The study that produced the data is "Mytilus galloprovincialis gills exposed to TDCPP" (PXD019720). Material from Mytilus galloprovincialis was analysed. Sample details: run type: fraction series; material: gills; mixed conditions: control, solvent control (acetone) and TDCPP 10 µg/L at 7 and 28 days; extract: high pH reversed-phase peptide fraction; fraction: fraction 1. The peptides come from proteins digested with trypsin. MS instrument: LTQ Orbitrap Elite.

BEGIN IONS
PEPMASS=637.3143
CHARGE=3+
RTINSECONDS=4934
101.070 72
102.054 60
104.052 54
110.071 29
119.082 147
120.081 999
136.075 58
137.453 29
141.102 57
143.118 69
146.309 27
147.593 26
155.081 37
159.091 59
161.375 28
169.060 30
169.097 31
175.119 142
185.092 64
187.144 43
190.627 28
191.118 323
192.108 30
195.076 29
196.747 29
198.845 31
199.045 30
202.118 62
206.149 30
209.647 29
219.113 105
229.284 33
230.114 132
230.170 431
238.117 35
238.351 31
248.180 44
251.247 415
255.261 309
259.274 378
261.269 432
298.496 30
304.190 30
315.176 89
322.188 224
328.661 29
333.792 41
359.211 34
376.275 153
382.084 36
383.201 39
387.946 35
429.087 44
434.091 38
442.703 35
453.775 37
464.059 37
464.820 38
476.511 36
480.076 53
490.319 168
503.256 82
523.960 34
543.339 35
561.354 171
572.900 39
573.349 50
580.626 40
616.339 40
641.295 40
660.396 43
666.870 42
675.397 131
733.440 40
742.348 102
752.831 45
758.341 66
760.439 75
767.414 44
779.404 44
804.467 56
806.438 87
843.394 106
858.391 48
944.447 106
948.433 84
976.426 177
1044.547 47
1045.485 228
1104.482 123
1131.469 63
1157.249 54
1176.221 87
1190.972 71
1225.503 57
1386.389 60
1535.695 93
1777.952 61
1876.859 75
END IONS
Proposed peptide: FAEDDRIEQMNANK(tmt)
Match probability: 98%
Modifications: a TMT 6/10/11-plex tag on K14 | Chemical formula: C77[13C]4H129N22[15N]O28S | Monoisotopic mass: 1908.9203 Da | Mass error: +0.4 ppm | Bond coverage: 8 of 13 | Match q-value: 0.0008 | Observed mass: 1908.921 Da
Marked peaks:
- 101.07: imm Q
- 102.05: imm E
- 104.05: imm M
- 120.08: imm F
- 191.12: a2
- 219.11: b2
- 230.17: cleaved tag
- 376.28: y1
- 490.32: y2
- 561.35: y3
- 666.87: y9 2+
- 675.40: y4
- 806.44: y5
- 976.43: b8